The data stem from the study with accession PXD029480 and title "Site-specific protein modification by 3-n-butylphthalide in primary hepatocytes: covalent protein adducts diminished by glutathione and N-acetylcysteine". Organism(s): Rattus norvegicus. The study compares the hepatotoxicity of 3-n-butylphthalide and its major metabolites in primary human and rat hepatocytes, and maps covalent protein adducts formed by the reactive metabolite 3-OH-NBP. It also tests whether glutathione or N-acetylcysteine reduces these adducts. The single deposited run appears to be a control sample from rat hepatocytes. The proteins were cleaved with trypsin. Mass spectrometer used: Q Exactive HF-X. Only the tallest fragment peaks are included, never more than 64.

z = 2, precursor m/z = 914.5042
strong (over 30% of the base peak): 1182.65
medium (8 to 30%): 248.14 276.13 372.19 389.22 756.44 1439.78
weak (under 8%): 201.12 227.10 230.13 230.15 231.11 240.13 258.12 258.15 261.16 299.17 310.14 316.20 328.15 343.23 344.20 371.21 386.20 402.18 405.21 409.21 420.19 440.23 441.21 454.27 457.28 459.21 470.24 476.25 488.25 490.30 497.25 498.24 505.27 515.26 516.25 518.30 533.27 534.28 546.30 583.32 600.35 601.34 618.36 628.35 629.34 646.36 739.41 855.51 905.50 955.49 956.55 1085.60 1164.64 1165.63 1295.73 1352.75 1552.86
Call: QFLSGIPETVPLSAVNR (almost certain)
Monoisotopic mass: 1826.9890 Da
Intensity explained: 78%
Bond coverage: 10 of 16
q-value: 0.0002
Observed mass: 1826.994 Da
Fragment annotation: 1182.65 y11; 756.44 y7; 389.22 b3; 276.13 b2; 248.14 a2; 372.19 b3-NH3; 1439.78 y14; 515.26 b5-H2O; 533.27 b5; 956.55 y9; 1352.75 y13; 516.25 b5-NH3; 628.35 b6-H2O; 1165.63 y11-NH3; 618.36 a6; 646.36 b6; 1552.86 y15; 855.51 y8; 739.41 y7-NH3; 258.12 b2-H2O; 371.21 b3-H2O; 1164.64 y11-H2O; 1295.73 y12; 328.15 int PET; 1085.60 y10; 629.34 b6-NH3; 310.14 int PET-H2O; 405.21 int FLSG; 546.30 y5; 905.50 precursor-H2O 2+; 261.16 int FL; 955.49 b9-H2O; 583.32 y11-NH3 2+; 476.25 b4